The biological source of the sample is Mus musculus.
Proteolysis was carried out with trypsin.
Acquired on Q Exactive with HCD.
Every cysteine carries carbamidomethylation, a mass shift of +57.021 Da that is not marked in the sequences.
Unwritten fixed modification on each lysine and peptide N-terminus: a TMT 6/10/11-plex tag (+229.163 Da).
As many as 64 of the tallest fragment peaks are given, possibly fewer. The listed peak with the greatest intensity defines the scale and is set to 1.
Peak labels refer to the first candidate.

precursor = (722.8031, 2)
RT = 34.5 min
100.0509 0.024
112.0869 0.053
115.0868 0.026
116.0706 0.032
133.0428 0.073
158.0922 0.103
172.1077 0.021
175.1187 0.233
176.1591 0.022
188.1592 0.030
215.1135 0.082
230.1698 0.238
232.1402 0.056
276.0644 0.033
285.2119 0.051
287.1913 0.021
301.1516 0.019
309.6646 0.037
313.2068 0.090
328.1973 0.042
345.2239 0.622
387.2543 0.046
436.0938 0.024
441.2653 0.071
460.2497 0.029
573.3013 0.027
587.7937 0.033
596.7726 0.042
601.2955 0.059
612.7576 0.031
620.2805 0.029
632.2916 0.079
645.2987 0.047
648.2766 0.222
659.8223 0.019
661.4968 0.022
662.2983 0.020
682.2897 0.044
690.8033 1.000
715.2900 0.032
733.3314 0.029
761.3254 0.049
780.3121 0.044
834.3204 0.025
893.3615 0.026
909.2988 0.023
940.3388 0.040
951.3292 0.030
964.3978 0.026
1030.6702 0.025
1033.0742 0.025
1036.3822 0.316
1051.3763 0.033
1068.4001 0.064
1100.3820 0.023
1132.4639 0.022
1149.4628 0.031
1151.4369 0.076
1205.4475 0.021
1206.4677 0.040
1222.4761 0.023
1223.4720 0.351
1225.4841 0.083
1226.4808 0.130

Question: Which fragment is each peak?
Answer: 175.1187 y1 +R, 232.1402 y2 +G, 345.2239 y3 +L, 460.2497 y4 +D, 620.2805 y5 +C, 780.3121 y6 +C, 940.3388 y7 +C, 1068.4001 y8 +Q, 1100.3820 b6, 158.0922 y1-NH3, 215.1135 y2-NH3, 328.1973 y3-NH3, 1051.3763 y8-NH3, 441.2653 b2-CH4SO, 601.2955 b3-CH4SO, 761.3254 b4-CH4SO, 1036.3822 b6-CH4SO, 1149.4628 b7-CH4SO, 690.8033 p-CH4SO^2+, 436.0938 internal-CCD, 112.0869 immonium R-NH3, 133.0428 immonium C(cam), 230.1698 tag ion

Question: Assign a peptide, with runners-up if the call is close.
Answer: M[Oxidation]QCCCDLGR
Match confidence: 99%

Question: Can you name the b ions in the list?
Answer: b6.